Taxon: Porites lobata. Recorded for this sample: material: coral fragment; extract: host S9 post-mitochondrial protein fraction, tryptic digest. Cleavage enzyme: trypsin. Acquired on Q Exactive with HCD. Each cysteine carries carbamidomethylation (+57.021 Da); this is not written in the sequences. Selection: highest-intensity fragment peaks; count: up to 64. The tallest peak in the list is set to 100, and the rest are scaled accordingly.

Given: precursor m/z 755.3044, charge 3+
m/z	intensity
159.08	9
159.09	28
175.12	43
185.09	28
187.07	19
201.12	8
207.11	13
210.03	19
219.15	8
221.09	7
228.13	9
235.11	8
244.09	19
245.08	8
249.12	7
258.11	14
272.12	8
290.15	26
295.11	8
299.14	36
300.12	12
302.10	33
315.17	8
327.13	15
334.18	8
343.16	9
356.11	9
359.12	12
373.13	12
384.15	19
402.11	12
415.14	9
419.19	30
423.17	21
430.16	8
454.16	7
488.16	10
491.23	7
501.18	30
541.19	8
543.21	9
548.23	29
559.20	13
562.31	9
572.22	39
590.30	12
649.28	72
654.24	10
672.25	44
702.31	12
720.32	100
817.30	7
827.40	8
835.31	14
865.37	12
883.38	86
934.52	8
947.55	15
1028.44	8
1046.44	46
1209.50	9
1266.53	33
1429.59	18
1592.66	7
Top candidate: (ac)-AADDQEYYGYYYATEEDR [99%]
Modified residues: acetylation on the N-terminus
Molecular formula: C100H130N22O39
Error: +2.1 ppm
Observed mass: 2262.891 Da
Assigned peaks: 159.08 = AD-CO internal, 175.12 = y1, 185.09 = b2, 187.07 = AD internal, 207.11 = YA-CO internal, 221.09 = YG internal, 235.11 = YA internal, 244.09 = DQ internal, 245.08 = ED internal, 258.11 = QE internal, 272.12 = a3, 290.15 = y2, 299.14 = YY-CO internal, 300.12 = b3, 302.10 = ADD internal, 327.13 = YY internal, 359.12 = DDQ internal, 373.13 = DQE internal, 384.15 = YYG internal, 415.14 = b4, 419.19 = y3, 430.16 = ADDQ internal, 488.16 = DDQE internal, 543.21 = b5, 548.23 = y4, 649.28 = y5, 654.24 = b6-H2O, 672.25 = b6, 702.31 = y6-H2O, 720.32 = y6, 817.30 = b7-H2O, 835.31 = b7, 865.37 = y7-H2O, 883.38 = y7, 1028.44 = y8-H2O, 1046.44 = y8, 1209.50 = y9, 1266.53 = y10, 1429.59 = y11, 1592.66 = y12